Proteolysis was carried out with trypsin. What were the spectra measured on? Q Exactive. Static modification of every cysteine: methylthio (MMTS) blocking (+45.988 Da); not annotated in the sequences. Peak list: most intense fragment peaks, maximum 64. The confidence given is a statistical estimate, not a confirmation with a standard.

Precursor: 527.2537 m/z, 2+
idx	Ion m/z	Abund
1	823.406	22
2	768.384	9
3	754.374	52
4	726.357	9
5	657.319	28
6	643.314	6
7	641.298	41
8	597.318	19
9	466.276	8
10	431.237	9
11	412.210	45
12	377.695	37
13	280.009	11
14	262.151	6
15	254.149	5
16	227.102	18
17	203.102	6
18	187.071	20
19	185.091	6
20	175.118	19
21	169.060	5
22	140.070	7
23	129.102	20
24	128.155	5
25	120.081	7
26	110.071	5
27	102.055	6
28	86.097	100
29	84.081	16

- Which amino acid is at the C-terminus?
  Arginine (R)

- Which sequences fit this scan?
  ETPEMYKR, probability 99%

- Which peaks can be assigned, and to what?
  y1 at 175.118, y3 at 466.276, y4 at 597.318, y5 at 726.357, y6 at 823.406, y6(2+) at 412.210, a1 at 102.055, a2 at 203.102, immonium K-NH3 at 84.081